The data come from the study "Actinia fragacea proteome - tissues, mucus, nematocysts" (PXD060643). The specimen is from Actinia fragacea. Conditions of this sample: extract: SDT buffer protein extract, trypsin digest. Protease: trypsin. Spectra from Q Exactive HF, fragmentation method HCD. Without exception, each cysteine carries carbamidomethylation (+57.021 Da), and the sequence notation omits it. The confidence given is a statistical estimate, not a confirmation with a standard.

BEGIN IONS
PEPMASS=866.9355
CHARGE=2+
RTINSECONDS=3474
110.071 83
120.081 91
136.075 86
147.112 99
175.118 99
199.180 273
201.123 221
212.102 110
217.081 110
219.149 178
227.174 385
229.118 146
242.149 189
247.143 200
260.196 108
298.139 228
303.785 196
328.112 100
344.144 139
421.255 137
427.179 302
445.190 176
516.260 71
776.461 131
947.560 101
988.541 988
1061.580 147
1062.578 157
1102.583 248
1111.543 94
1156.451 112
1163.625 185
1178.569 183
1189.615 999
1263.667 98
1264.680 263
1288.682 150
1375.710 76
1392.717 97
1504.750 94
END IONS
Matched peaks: y1 +R (175.118) | y3 +FV (421.255) | y6 +EII (776.461) | y8 +PD (988.541) | y9 +N (1102.583) | y10 +S (1189.615) | y11 +V (1288.682) | y13 +DT (1504.750) | b2 +VE (229.118) | b3 +D (344.144) | b4 +T (445.190) | b4-H2O (427.179) | a2 (201.123) | internal II-CO (199.180) | internal NP (212.102) | internal DT (217.081) | internal FV-CO (219.149) | internal II (227.174) | internal FV (247.143) | immonium F (120.081)
First choice: VEDTVSNPDEIIFVR (confidence 99%)
Calculated monoisotopic mass: 1731.8679 Da
Precursor error: -6.6 ppm
Intensity explained: 66%
Bond coverage: 9 of 14
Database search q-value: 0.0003
From protein: Uncharacterized protein LOC116305851 isoform X1 (LOC116305851, A0A6P8IWC8)
Observed mass: 1731.856 Da
Order not shown by the fragments: V1-E2, P8-D9, E10-I12, F13-V14